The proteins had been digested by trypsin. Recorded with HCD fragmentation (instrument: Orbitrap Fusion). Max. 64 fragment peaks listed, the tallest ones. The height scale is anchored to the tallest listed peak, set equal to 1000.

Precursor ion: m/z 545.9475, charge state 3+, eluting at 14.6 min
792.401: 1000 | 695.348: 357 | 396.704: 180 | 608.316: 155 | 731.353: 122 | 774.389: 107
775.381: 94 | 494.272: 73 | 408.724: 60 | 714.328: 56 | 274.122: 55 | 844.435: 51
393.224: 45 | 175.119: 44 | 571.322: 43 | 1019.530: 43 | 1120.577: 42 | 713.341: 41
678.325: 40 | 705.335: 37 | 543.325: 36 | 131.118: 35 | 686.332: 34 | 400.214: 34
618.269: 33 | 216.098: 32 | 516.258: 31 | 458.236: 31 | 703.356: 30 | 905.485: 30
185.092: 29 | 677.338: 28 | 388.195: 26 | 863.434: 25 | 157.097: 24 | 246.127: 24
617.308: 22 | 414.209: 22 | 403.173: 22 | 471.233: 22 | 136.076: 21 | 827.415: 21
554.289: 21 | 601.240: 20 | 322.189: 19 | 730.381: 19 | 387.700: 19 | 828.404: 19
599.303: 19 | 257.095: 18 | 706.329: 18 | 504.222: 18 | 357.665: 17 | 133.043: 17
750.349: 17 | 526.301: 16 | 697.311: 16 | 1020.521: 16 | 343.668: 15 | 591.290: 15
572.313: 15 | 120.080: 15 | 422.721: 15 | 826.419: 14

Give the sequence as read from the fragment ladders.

For precursor m/z 545.9475 and charge 3+: neutral mass 1634.821 Da.

Here is the y series, read from the C-terminus and starting from water plus a proton (19.018):
y1 175.119: +156.101 = R
y2 322.189: +147.070 = F
y3 393.224: +71.035 = A
y4 494.272: +101.048 = T
y5 608.316: +114.044 = N
y6 695.348: +87.032 = S
y7 792.401: +97.053 = P
y8 905.485: +113.084 = L/I
y9 1019.530: +114.045 = N
y10 1120.577: +101.047 = T
Remaining mass between the last y ion and MH+: 515.25 = a gap of unknown composition

b ladder from the N-terminus, baseline proton = 1.007:
b2 274.122: +273.115 = possibly C(+57.02) + L/I, or S + W (order not shown)
b 516.258: +242.136 = possibly E + L/I, or K + N (order not shown)
b 617.308: +101.050 = T
b 731.353: +114.045 = N
b 844.435: +113.082 = L/I

Combined: {273.115}{242.136}TNLPSNTAFR. These steps give only the mass of each gap. Each L may be isoleucine.

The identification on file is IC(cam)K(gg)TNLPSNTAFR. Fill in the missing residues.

The gap of 273.115 is IC(cam), calculated 273.115.
The gap of 242.136 is K(gg), calculated 242.138.
The whole peptide comes to 1634.820 Da, against 1634.821 measured.

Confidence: almost certain
Annotation:
- 120.080: immonium F
- 133.043: immonium C(cam)
- 157.097: int(PS-CO)
- 175.119: y1
- 185.092: int(PS)
- 216.098: int(TN)
- 246.127: a2
- 274.122: b2
- 322.189: y2
- 357.665: b5-NH3++
- 387.700: y7-H2O++
- 388.195: y7-NH3++
- 393.224: y3
- 396.704: y7++
- 403.173: int(C(cam)K(gg))
- 414.209: b6-NH3++
- 422.721: b6++
- 458.236: int(K(gg)TN)
- 494.272: y4
- 504.222: int(C(cam)K(gg)T)
- 516.258: b3
- 571.322: int(K(gg)TNL)
- 591.290: y5-NH3
- 599.303: b4-H2O
- 608.316: y5
- 617.308: b4
- 618.269: int(C(cam)K(gg)TN)
- 677.338: y6-H2O
- 678.325: y6-NH3
- 695.348: y6
- 703.356: a5
- 713.341: b5-H2O
- 714.328: b5-NH3
- 731.353: b5
- 774.389: y7-H2O
- 775.381: y7-NH3
- 792.401: y7
- 826.419: b6-H2O
- 827.415: b6-NH3
- 844.435: b6
- 905.485: y8
- 1019.530: y9
- 1120.577: y10